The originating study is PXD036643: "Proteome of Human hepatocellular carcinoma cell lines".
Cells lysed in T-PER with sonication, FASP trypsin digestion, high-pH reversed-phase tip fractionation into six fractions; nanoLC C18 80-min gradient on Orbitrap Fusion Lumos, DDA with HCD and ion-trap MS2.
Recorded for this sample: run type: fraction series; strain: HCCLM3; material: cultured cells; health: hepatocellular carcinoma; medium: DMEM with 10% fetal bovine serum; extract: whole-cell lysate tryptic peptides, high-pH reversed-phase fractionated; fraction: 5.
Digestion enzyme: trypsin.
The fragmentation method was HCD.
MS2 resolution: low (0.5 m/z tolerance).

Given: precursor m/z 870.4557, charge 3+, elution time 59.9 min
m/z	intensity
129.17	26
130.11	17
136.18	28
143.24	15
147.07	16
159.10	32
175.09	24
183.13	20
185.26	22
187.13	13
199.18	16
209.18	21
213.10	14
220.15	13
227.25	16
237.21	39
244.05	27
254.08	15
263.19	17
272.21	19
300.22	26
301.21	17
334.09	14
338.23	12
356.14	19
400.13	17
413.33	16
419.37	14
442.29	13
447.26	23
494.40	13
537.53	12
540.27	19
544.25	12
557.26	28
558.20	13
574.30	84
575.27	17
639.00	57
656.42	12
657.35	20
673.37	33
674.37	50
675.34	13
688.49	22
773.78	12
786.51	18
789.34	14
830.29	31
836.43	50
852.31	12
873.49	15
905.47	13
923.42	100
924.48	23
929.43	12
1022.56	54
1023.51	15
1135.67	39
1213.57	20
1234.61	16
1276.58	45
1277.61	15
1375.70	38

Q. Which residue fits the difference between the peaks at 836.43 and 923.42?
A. The gap amounts to 86.99; the matching residue is serine (S) at residue mass 87.03.

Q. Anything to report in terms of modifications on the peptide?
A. Modifications to report: none.

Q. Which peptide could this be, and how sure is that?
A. VHPIPLESGGSSDVVLVSYVPSSQR
ID confidence: 0.99

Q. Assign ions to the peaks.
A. 175.09 [y1]; 574.30 [y5]; 673.37 [y6]; 836.43 [y7]; 923.42 [y8]; 1022.56 [y9]; 1135.67 [y10]; 1234.61 [y11]; 237.21 [b2]; 334.09 [b3]; 447.26 [b4]; 544.25 [b5]; 657.35 [b6]; 786.51 [b7]; 873.49 [b8]; 494.40 [b10++]; 1276.58 [b13]; 639.00 [b13++]; 1375.70 [b14]; 688.49 [b14++]; 557.26 [y5-NH3]; 905.47 [y8-H2O]; 209.18 [a2]; 136.18 [imm(Y)]; 558.20 [y5-NH3 13C]; 575.27 [y5 13C]; 924.48 [y8 13C]; 1023.51 [y9 13C]; 1277.61 [b13 13C]

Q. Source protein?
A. SH2B adapter protein 1 (SH2B1, Q9NRF2), residues 606 to 630.

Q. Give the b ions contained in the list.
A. b2, b3, b4, b5, b6, b7, b8, b10, b13 and b14.

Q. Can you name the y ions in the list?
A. y1, y5, y6, y7, y8, y9, y10 and y11.